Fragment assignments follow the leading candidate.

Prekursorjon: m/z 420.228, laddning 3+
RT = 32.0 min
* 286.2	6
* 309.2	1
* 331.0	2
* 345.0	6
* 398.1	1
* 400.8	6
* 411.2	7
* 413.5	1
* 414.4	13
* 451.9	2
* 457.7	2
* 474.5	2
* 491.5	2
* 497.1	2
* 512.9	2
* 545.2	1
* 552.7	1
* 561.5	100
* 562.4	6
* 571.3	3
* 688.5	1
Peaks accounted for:
571.3  y5+
286.2  y5++
561.5  y10++
457.7  b8++
414.4  precursor-H2O+++
Sequence: HPRPEAPEIGR, very strong, 99%
PTMs: none
Molecular formula: C54H87N19O16
Intensity explained: 74%
Protein: Uncharacterized protein (BAE27_07920, A0A1E7YMT3)
Species: Acidithiobacillus caldus
Residues the ladder does not order: P2-A6, P7-E8, I9-R11

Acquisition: Biological source: Acidithiobacillus caldus. Acetone-precipitated proteins dissolved in urea/thiourea, reduced with DTT, alkylated with iodoacetamide, digested with LysC then trypsin, desalted on STAGE tips; nano-LC with a 180 min gradient, Orbitrap MS/MS, positive mode, data-dependent acquisition. Experimental condition: strain: DSM 8584; genome: GCF_000175575.2; setting: axenic continuous culture, 38 °C; medium: Mackintosh basal salt medium with 5 mM potassium tetrathionate, pH 2.0. The digest was prepared with trypsin. MS2 spectra: CID, acquired on LTQ Orbitrap Elite. Fragment m/z values are accurate only to about 0.5.